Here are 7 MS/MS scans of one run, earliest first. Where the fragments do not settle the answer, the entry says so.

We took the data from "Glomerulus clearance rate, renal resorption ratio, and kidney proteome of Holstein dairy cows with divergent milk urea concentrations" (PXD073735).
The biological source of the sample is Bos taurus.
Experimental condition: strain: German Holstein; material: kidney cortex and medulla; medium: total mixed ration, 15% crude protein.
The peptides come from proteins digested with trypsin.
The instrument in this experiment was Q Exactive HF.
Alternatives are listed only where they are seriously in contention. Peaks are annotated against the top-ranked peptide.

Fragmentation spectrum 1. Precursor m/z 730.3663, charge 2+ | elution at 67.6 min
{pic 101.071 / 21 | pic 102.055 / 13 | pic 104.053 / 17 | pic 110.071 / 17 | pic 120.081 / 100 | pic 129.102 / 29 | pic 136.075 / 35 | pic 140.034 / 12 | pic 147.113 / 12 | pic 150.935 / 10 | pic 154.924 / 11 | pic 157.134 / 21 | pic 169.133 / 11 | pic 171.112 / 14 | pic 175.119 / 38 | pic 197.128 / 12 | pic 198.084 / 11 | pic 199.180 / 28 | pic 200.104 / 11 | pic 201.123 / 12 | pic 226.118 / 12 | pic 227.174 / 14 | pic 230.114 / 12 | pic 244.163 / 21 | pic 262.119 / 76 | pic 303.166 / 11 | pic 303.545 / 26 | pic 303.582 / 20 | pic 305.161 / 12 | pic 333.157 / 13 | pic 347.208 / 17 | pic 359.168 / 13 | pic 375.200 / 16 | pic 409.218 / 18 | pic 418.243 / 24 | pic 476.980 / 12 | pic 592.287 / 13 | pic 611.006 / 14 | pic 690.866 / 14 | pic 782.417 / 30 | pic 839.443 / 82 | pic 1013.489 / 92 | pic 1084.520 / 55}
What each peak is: [(120.081, "imm. F"), (1013.489, "y8+"), (839.443, "y7+"), (262.119, "b3+"), (1084.520, "y9+"), (175.119, "y1+"), (136.075, "imm. Y"), (782.417, "y6+"), (409.218, "y3+"), (347.208, "a4+"), (375.200, "b4+")]
Potential peptides:
#1 GGFLAC[Propionamide]GPLYAYR isolated at M+1	99%
Modifications: propionamide on C6 | Calculated monoisotopic mass: 1457.7126 Da | Taxon: Bos taurus

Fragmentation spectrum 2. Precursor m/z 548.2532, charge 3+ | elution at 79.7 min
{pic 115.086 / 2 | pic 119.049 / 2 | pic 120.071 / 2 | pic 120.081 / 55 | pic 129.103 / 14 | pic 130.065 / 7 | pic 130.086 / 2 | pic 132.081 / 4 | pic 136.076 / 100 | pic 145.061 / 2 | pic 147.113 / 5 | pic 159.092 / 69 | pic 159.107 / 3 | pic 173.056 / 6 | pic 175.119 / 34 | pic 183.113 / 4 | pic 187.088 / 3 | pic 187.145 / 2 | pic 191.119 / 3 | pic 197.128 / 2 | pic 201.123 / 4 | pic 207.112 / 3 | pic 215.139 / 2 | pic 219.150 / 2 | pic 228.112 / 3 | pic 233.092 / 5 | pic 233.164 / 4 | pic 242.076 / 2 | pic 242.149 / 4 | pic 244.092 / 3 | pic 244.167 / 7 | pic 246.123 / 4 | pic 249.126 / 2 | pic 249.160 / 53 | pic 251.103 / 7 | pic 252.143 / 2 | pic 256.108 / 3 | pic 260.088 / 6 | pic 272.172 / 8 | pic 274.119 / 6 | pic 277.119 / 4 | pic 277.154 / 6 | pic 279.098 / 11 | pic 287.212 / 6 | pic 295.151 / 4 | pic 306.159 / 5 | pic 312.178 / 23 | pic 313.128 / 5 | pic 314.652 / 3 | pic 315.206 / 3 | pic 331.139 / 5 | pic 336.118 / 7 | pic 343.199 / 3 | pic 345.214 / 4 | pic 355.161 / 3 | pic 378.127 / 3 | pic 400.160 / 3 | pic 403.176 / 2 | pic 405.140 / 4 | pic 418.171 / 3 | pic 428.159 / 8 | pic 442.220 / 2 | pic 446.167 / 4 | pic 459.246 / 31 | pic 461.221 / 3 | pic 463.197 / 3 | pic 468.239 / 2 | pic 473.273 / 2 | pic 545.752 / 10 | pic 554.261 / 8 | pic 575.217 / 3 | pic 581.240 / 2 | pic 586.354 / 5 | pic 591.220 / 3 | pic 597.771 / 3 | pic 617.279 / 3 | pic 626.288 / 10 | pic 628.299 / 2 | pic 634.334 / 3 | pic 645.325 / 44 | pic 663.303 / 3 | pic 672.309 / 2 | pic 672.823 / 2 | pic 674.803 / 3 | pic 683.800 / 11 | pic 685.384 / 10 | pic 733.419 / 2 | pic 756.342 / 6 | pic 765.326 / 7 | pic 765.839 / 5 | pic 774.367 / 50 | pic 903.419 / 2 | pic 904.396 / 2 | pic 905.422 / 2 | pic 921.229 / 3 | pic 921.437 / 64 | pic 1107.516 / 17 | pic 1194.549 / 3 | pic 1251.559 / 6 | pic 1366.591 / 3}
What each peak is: [(136.076, "imm. Y"), (159.092, "imm. W"), (921.437, "y6+"), (120.081, "imm. F"), (249.160, "a2+"), (774.367, "y5+"), (645.325, "y4+"), (175.119, "y1+"), (459.246, "y3+"), (312.178, "y2+"), (1107.516, "y7+"), (683.800, "y10++"), (279.098, "internal-YD"), (626.288, "y9++"), (545.752, "y7-NH3++"), (554.261, "y7++"), (251.103, "internal-YD-CO"), (765.326, "y11++"), (336.118, "internal-YDG"), (274.119, "internal-SW"), (277.154, "b2+"), (260.088, "internal-DGS"), (1251.559, "y9+"), (173.056, "internal-DG"), (313.128, "internal-GSW-H2O"), (331.139, "internal-GSW"), (246.123, "internal-SW-CO"), (446.167, "internal-DGSW"), (277.119, "internal-FE"), (295.151, "y2-NH3+"), (256.108, "internal-SW-H2O"), (1194.549, "y8+"), (463.197, "internal-WFE"), (314.652, "y4-NH3++"), (1366.591, "y10+"), (461.221, "y6++"), (617.279, "y9-H2O++"), (597.771, "y8++"), (242.076, "internal-DGS-H2O"), (442.220, "y3-NH3+"), (145.061, "internal-GS"), (903.419, "y6-H2O+"), (628.299, "y4-NH3+")]
Potential peptides:
#1 IYDGSWFEWFHR	99%
Modifications: none | Calculated monoisotopic mass: 1641.7365 Da | Taxon: Bos taurus

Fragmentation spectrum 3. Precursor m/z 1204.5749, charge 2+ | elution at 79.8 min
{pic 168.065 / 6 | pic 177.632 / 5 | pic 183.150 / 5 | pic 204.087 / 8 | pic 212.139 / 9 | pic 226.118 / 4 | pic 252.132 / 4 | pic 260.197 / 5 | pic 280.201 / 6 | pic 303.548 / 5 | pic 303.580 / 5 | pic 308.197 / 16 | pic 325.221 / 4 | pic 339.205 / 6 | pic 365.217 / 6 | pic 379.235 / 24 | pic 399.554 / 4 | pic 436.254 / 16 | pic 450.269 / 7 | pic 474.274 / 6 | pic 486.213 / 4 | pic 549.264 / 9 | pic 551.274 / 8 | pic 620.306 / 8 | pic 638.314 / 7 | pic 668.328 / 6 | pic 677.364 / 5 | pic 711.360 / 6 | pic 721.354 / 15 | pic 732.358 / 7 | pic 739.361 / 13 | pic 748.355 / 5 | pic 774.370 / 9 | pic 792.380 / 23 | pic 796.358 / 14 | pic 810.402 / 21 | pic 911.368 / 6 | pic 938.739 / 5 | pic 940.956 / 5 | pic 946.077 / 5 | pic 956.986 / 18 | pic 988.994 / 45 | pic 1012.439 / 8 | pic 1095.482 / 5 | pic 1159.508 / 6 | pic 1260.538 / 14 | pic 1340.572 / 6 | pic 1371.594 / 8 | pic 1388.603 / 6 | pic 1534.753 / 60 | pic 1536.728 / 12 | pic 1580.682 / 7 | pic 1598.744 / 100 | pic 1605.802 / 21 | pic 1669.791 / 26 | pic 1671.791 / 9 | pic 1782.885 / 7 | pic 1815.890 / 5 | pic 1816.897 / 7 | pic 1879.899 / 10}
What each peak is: [(1598.744, "y13+"), (1534.753, "y13-CH4SO+"), (988.994, "y17++"), (1669.791, "y14+"), (379.235, "internal-PPLA"), (792.380, "b9-H2O+"), (810.402, "b9+"), (956.986, "y17-CH4SO++"), (308.197, "internal-PPL"), (721.354, "b8-H2O+"), (1260.538, "y10+"), (796.358, "y6+"), (739.361, "b8+"), (1879.899, "y16+"), (1012.439, "y8+"), (1371.594, "y11-NH3+"), (1782.885, "y15+"), (732.358, "y6-CH4SO+"), (1159.508, "y9+"), (474.274, "y4-CH4SO+"), (339.205, "internal-PLQ"), (1388.603, "y11+"), (365.217, "internal-GPPL"), (911.368, "y7+"), (260.197, "y2+")]
Potential peptides:
#1 ATSN[Deamidated]GPPLAPLQTFTDEEM[Oxidation]MIK	90%
Modifications: deamidation on N4 and oxidation on M19 | Calculated monoisotopic mass: 2407.1287 Da | Taxon: Bos taurus

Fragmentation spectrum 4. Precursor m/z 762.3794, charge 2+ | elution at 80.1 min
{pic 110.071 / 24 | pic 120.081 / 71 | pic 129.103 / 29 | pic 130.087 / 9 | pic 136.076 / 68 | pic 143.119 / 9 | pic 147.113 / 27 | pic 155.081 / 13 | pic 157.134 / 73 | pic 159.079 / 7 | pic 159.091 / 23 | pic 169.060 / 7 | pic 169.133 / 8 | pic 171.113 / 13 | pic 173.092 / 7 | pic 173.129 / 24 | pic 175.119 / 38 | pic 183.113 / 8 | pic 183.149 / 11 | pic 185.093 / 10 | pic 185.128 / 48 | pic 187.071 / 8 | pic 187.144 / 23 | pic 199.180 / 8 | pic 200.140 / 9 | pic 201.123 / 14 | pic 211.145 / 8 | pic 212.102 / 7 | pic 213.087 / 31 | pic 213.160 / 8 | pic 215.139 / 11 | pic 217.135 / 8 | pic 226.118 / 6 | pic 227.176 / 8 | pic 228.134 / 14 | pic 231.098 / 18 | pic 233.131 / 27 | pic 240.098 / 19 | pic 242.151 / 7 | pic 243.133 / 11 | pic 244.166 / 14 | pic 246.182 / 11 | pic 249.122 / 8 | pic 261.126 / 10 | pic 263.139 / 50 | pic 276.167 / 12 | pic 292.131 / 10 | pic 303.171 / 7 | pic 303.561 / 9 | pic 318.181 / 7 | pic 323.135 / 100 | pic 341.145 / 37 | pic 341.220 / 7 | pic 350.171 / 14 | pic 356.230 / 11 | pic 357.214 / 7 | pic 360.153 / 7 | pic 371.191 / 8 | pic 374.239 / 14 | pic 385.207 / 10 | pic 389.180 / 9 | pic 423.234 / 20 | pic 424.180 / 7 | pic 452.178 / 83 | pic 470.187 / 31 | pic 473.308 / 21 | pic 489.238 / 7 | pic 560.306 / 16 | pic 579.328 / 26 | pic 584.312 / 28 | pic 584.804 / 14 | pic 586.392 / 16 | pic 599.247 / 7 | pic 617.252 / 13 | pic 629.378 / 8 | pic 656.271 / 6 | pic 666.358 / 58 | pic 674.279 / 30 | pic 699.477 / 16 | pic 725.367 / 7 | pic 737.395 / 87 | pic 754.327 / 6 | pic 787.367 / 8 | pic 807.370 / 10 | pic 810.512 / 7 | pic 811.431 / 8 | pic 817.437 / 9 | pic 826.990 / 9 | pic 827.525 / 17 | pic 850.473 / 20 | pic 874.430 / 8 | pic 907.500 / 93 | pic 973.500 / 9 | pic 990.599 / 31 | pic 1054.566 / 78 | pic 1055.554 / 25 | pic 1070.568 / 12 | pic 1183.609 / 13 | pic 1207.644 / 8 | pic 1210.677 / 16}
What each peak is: [(323.135, "b4-H2O+"), (907.500, "y9+"), (737.395, "y7+"), (452.178, "b5-H2O+"), (1054.566, "y10+"), (157.134, "internal-LA-CO"), (120.081, "imm. F"), (666.358, "y6+"), (185.128, "internal-LA"), (175.119, "y1+"), (341.145, "b4+"), (470.187, "b5+"), (213.087, "internal-TE-H2O"), (674.279, "b7+"), (579.328, "y5+"), (850.473, "y8+"), (423.234, "y3+"), (240.098, "b3+"), (231.098, "internal-TE"), (155.081, "internal-AT-H2O"), (617.252, "b6+"), (1183.609, "y11+"), (171.113, "internal-GL"), (276.167, "y2+"), (143.119, "internal-GL-CO"), (787.367, "b8+"), (249.122, "internal-FT"), (212.102, "a3+"), (169.060, "b2+"), (173.092, "internal-AT"), (242.151, "internal-GLA"), (599.247, "b6-H2O+"), (318.181, "internal-FGL"), (656.271, "b7-H2O+")]
Potential peptides:
#1 AN[Ammonia-loss]ATEFGLASGVFTR	70%

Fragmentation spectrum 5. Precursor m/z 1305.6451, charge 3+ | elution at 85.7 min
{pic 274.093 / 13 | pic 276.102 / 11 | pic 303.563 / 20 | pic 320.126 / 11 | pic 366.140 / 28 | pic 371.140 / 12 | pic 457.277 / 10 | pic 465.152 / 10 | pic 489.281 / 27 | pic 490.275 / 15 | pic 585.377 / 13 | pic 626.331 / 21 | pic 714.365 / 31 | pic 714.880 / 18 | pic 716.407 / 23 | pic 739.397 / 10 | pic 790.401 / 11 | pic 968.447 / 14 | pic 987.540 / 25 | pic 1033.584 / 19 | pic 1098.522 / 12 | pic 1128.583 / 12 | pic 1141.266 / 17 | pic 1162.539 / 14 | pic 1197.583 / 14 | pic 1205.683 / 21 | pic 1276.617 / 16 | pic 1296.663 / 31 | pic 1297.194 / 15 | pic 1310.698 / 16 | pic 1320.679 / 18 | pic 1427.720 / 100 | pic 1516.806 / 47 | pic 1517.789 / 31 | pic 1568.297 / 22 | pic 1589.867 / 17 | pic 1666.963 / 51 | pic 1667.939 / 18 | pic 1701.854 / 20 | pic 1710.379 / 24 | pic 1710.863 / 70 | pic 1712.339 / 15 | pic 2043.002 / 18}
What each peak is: [(1427.720, "y13+"), (1710.863, "y33++"), (714.365, "y13++"), (489.281, "y5+"), (987.540, "y9+"), (1568.297, "y30++"), (626.331, "y6+"), (1701.854, "y33-H2O++"), (2043.002, "y20+"), (1310.698, "y25++"), (1197.583, "y23++"), (1098.522, "b21-H2O++"), (276.102, "internal-TC[Propionamide]"), (320.126, "b3+")]
Potential peptides:
#1 SMTC[Propionamide]PSTGLTEDILTHIGN[Deamidated]VASSVPVEDFTIHGGLSR isolated at M+1	90%
Modifications: propionamide on C4 and deamidation on N19 | Calculated monoisotopic mass: 3912.8874 Da

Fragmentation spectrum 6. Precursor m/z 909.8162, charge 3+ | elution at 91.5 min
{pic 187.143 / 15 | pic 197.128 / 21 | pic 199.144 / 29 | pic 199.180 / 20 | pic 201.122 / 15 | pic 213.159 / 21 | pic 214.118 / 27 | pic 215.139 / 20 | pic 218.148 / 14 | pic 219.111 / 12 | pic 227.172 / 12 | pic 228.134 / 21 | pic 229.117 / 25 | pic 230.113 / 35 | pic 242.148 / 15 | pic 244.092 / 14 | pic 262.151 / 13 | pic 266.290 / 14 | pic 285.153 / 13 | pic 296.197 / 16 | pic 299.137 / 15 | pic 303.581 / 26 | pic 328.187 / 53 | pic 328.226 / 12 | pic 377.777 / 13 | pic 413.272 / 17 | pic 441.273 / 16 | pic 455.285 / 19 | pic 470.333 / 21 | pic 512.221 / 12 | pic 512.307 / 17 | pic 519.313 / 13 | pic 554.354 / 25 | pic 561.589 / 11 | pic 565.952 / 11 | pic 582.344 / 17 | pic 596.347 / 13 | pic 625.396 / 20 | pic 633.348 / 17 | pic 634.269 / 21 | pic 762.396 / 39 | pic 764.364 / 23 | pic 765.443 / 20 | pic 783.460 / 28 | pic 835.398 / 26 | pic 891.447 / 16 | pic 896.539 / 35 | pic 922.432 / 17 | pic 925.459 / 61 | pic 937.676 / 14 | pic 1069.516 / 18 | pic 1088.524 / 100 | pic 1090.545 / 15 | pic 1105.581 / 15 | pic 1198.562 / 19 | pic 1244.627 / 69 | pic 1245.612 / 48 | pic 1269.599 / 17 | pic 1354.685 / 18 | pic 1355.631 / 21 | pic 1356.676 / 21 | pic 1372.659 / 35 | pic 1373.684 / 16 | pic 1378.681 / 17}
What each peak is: [(1088.524, "y9+"), (1244.627, "y11+"), (925.459, "y8+"), (328.187, "b3+"), (762.396, "y7+"), (230.113, "internal-ASA"), (896.539, "b9+"), (1372.659, "y12+"), (199.144, "b2+"), (783.460, "b8+"), (229.117, "internal-VE"), (554.354, "b5+"), (228.134, "internal-VQ"), (1355.631, "y12-NH3+"), (197.128, "internal-TL-H2O"), (213.159, "internal-LV"), (625.396, "b6+"), (215.139, "internal-TL"), (765.443, "b8-H2O+"), (455.285, "internal-VELL"), (1354.685, "y12-H2O+"), (633.348, "y6+"), (413.272, "a4+"), (441.273, "b4+"), (187.143, "internal-TL-CO"), (201.122, "y2-NH3+"), (244.092, "internal-EN"), (218.148, "y2+"), (519.313, "y5+"), (285.153, "internal-VQG")]
Potential peptides:
#1 VVELLASALMDLVQGVYYENSTLAK isolated at M+1	99%
Modifications: none | Calculated monoisotopic mass: 2725.4248 Da | Taxon: Bos taurus

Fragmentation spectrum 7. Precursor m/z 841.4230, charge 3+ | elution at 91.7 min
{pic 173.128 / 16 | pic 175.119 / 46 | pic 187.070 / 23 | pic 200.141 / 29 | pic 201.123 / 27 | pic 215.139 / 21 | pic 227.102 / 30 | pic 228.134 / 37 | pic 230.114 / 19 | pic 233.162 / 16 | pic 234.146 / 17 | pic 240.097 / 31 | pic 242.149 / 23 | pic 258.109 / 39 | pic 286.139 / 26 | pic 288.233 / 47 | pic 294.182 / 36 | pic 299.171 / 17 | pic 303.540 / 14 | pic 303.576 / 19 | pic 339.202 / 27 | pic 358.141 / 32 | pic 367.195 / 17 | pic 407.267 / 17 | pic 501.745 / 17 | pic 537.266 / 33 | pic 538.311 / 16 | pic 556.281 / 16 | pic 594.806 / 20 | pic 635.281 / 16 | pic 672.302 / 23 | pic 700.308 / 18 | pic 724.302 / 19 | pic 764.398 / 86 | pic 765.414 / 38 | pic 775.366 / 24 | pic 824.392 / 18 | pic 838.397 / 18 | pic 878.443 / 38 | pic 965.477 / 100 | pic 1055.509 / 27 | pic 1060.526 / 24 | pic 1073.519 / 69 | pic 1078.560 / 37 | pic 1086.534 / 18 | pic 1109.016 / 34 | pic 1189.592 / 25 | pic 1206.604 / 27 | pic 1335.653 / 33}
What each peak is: [(965.477, "y8+"), (764.398, "y6+"), (1073.519, "b10+"), (258.109, "internal-EQ"), (878.443, "y7+"), (228.134, "internal-VQ"), (1078.560, "y9+"), (294.182, "y2+"), (1335.653, "y11+"), (358.141, "internal-PEM"), (240.097, "internal-EQ-H2O"), (227.102, "internal-PE"), (200.141, "internal-VQ-CO"), (201.123, "internal-LS"), (1055.509, "b10-H2O+"), (1206.604, "y10+"), (286.139, "b3+"), (1189.592, "y10-NH3+"), (775.366, "b7+"), (1060.526, "y18-NH3++"), (242.149, "internal-QL"), (187.070, "b2+"), (594.806, "y10-H2O++"), (230.114, "internal-EQ-CO"), (367.195, "b4-H2O+"), (299.171, "internal-INA"), (407.267, "y3+"), (538.311, "y4+"), (173.128, "internal-LS-CO")]
Potential peptides:
#1 EGVVQDFINALEQLSNPEMLFK isolated at M+1	99%
Modifications: none | Calculated monoisotopic mass: 2520.2570 Da | Taxon: Bos taurus